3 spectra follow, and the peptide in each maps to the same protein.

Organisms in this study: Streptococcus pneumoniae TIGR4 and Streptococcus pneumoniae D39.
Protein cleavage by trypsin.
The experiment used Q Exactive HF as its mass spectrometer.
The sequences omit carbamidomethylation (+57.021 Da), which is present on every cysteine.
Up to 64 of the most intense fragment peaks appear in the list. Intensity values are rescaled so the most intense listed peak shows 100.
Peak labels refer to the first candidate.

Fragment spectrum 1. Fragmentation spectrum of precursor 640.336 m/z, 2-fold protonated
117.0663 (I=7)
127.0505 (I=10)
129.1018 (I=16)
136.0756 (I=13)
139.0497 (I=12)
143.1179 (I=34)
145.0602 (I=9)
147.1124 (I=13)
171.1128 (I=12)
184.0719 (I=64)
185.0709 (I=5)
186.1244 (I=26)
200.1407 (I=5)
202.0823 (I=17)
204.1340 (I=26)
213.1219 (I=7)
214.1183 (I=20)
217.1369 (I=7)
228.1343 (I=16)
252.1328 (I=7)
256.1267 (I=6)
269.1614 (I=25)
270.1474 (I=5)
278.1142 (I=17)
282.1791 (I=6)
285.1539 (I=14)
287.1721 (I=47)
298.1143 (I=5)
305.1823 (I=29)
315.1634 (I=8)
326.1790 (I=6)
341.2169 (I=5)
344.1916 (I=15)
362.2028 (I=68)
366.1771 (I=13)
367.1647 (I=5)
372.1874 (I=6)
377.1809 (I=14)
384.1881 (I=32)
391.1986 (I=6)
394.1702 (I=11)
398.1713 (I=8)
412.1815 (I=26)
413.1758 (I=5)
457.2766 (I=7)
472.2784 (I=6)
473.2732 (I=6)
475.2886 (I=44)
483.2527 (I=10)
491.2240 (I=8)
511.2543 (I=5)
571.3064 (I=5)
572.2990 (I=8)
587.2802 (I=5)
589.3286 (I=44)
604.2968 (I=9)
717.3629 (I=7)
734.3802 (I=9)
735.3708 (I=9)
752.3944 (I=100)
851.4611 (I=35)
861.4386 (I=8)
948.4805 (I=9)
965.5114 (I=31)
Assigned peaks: y1 at 147.1124, y2 at 204.1340, y3 at 305.1823, y4 at 362.2028, y5 at 475.2886, y6 at 589.3286, y7 at 752.3944, y8 at 851.4611, y9 at 965.5114, y9 2+ at 483.2527, b2 at 145.0602, b3 at 202.0823, b4 at 315.1634, y1-H2O at 129.1018, y2-H2O at 186.1244, y3-H2O at 287.1721, y4-H2O at 344.1916, y5-H2O at 457.2766, y6-NH3 at 572.2990, y7-H2O at 734.3802, y7-NH3 at 735.3708, y9-NH3 at 948.4805, b2-H2O at 127.0505, b3-H2O at 184.0719, b5-NH3 at 412.1815, b6-NH3 at 511.2543, a2 at 117.0663, internal GL-CO at 143.1179, internal GL at 171.1128, internal LN-CO at 200.1407, internal NV at 214.1183, internal LN at 228.1343, internal YN at 278.1142, internal GLN at 285.1539, internal SGLN at 372.1874, internal NVY at 377.1809, internal YNL at 391.1986, internal NVYN at 491.2240, immonium Y at 136.0756
Best candidate: GSGLNVYNLGTGK
How sure: secure, 99%
Close rivals: none close

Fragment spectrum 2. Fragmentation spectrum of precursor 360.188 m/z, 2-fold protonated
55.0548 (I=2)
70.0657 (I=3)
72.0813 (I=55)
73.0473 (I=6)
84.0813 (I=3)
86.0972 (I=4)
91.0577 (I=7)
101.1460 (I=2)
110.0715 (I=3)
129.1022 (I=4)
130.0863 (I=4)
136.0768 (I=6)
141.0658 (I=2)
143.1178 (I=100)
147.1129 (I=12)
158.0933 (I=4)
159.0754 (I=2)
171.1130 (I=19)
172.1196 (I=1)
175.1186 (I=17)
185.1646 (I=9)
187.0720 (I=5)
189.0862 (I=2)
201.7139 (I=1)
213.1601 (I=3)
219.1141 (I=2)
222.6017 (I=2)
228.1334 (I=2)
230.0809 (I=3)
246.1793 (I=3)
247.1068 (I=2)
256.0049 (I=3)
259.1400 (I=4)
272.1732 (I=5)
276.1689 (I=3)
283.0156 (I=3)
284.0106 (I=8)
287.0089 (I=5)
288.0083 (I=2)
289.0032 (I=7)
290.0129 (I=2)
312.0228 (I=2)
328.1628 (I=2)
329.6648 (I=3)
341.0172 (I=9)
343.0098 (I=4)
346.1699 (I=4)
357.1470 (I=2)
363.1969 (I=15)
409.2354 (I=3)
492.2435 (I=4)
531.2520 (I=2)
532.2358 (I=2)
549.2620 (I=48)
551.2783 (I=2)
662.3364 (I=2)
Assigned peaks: y1 at 175.1186, y2 at 276.1689, y3 at 363.1969, y4 at 492.2435, y5 at 549.2620, b2 at 171.1130, b3 at 228.1334, y1-NH3 at 158.0933, y2-NH3 at 259.1400, y3-NH3 at 346.1699, y5-H2O at 531.2520, y5-NH3 at 532.2358, a2 at 143.1178, internal GE-CO at 159.0754, internal GE at 187.0720, internal ST at 189.0862, immonium V at 72.0813
Best candidate: AVGESTR
How sure: secure, 99%
Close rivals: none close

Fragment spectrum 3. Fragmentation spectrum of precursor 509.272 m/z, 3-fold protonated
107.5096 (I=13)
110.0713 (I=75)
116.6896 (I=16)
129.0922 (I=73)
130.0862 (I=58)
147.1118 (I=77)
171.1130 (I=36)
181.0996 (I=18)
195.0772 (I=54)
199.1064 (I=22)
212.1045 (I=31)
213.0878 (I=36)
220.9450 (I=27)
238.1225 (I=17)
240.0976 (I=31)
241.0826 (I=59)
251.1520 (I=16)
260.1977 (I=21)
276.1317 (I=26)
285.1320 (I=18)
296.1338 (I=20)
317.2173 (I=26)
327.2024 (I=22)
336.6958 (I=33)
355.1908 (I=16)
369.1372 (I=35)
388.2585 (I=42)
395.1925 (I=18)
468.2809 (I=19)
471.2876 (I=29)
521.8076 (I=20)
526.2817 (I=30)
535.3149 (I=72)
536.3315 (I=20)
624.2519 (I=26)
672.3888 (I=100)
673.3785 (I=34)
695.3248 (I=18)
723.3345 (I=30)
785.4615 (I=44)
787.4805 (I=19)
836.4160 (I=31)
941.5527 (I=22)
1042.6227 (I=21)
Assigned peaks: y1 at 147.1118, y2 at 260.1977, y3 at 317.2173, y4 at 388.2585, y5 at 535.3149, y6 at 672.3888, y6 2+ at 336.6958, y7 at 785.4615, y9 at 941.5527, y9 2+ at 471.2876, y10 at 1042.6227, y10 2+ at 521.8076, y1-NH3 at 130.0862, b2-H2O at 240.0976, b2-NH3 at 241.0826, b3-H2O at 369.1372, b6-H2O at 624.2519, b7-H2O at 723.3345, b8-H2O at 836.4160, internal GL at 171.1130, internal PT-H2O at 181.0996, internal PT at 199.1064, internal IH at 251.1520, internal PTGVI at 468.2809, immonium H at 110.0713
Best candidate: QEEPTGVIHFAGLK
How sure: secure, 99%
Close rivals: none close

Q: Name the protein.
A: UDP-glucose 4-epimerase (galE-1, A0A0H2ZN75, Streptococcus pneumoniae).

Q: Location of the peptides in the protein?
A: QEEPTGVIHFAGLK (73-86), AVGESTR (87-93), GSGLNVYNLGTGK (254-266).

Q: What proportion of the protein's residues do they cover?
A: That is 34 of 339 residues, so 10%.